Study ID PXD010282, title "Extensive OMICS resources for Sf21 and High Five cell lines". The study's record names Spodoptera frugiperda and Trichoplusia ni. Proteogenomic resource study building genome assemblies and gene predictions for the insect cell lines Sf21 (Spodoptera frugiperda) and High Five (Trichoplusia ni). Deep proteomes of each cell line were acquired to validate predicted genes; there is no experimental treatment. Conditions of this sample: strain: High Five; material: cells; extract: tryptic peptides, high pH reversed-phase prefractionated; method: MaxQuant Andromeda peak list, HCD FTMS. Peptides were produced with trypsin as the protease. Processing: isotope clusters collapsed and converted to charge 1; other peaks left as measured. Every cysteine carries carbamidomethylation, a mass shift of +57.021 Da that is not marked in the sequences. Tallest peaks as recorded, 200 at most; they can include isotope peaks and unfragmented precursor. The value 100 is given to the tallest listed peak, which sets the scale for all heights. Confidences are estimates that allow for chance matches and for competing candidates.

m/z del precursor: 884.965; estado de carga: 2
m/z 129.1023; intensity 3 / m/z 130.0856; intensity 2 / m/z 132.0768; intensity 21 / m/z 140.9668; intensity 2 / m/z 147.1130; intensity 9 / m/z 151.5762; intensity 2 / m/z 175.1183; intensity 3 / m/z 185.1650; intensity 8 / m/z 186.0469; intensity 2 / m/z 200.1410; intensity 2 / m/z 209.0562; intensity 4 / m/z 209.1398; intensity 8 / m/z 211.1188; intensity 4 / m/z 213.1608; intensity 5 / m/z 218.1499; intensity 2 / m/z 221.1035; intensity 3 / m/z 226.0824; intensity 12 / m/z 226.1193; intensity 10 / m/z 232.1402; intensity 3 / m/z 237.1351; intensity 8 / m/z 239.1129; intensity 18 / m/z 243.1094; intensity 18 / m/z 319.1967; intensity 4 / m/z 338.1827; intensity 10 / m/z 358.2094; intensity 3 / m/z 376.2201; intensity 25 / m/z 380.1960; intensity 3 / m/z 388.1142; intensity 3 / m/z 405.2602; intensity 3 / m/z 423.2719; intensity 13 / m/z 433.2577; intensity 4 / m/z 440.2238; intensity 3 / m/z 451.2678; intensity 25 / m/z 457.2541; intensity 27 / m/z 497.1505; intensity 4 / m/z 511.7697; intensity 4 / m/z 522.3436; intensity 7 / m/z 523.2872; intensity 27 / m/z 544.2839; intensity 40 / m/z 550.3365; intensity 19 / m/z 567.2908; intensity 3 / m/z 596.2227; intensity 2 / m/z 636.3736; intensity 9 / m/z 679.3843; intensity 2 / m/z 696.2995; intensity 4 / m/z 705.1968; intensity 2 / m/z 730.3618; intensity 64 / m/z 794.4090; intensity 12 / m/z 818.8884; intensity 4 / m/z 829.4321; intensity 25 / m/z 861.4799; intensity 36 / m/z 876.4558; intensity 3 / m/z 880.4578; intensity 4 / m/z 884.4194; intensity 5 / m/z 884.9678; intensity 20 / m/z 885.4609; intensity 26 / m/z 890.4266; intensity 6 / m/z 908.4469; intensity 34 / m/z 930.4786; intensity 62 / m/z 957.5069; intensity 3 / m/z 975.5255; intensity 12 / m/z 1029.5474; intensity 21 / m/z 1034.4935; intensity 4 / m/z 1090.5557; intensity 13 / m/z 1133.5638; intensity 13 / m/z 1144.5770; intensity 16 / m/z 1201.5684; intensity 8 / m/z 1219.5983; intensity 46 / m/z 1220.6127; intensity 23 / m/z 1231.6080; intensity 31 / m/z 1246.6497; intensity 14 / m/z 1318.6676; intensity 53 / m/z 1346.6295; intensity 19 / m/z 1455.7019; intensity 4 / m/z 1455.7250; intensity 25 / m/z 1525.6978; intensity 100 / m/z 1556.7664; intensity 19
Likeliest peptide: VLTHVEDNPQLFGTAK
Probability: 99%
Modified residues: none | Matched intensity: 49% | Bonds covered: 13 of 15 | From protein: tRNA (guanine(26)-N(2))-dimethyltransferase (LOC113493799, A0A7E5VH22) | Protein positions: 362-377 | Observed mass: 1767.915 Da
Fragment matches:
| m/z | ion |
|---|---|
| 1318.67 | y12 |
| 1219.60 | y11 |
| 861.48 | y8 |
| 908.45 | b8 |
| 523.29 | y5 |
| 376.22 | y4 |
| 451.27 | b4 |
| 1455.73 | y13 |
| 884.97 | precursor++ |
| 1556.77 | y14 |
| 550.34 | b5 |
| 239.11 | int. TH |
| 1246.65 | b11 |
| 1133.56 | b10 |
| 1090.56 | y10 |
| 423.27 | a4 |
| 975.53 | y9 |
| 794.41 | b7 |
| 338.18 | int. THV |
| 226.12 | int. PQ |
| 636.37 | y6 |
| 147.11 | y1 |
| 237.14 | int. HV |
| 185.17 | a2 |
| 209.14 | int. HV-CO |
| 522.34 | a5 |
| 890.43 | b8-H2O |
| 213.16 | b2 |
| 211.12 | int. TH-CO |
| 433.26 | b4-H2O |
| 880.46 | a8 |
| 319.20 | y3 |
| 358.21 | y4-H2O |
| 567.29 | b10++ |
| 876.46 | precursor-NH3++ |
| 129.10 | y1-H2O |
| 221.10 | int. TH-H2O |
| 957.51 | y9-H2O |
| 218.15 | y2 |
| 679.38 | b6 |
| 200.14 | y2-H2O |
| 130.09 | y1-NH3 |